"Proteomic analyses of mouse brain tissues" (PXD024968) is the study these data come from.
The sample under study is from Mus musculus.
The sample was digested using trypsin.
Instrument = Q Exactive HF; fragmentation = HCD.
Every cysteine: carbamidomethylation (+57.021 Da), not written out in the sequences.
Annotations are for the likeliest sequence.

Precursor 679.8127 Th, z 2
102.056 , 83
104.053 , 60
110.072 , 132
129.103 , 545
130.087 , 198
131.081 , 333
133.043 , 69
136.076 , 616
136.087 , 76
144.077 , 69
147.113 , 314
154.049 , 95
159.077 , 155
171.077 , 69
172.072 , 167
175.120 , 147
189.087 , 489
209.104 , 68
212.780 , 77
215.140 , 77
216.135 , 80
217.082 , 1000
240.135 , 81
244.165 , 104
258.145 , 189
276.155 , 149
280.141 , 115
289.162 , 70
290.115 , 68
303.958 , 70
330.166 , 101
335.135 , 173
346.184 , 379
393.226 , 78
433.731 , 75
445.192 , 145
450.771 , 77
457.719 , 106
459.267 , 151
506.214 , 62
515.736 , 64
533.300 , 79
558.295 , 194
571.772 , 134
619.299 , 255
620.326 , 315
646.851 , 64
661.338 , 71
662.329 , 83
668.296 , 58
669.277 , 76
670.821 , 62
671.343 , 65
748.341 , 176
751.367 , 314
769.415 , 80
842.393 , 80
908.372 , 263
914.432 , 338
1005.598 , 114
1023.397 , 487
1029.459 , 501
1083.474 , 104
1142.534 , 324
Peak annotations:
| m/z | ion |
|---|---|
| 147.113 | y1 |
| 276.155 | y2 |
| 533.300 | y4 |
| 620.326 | y5 |
| 751.367 | y6 |
| 914.432 | y7 |
| 457.719 | y7^2 |
| 1029.459 | y8 |
| 1142.534 | y9 |
| 571.772 | y9^2 |
| 217.082 | b2 |
| 330.166 | b3 |
| 445.192 | b4 |
| 1083.474 | b9 |
| 129.103 | y1-18 |
| 130.087 | y1-17 |
| 258.145 | y2-18 |
| 189.087 | a2 |
| 216.135 | int(SK) |
| 102.056 | imm E |
| 104.053 | imm M |
| 136.076 | imm Y |
Likeliest peptide: SELDYMSKEEK (very strong, 99%)
Formula: C57H91N13O23S
Error: +2.7 ppm
Intensity explained: 54%
Bond coverage: 8 of 10
Protein match: Titin (Ttn, A2ASS6)
Neutral mass: 1357.611 Da
Order not fixed by the main ion series: S1-E2, K8-E9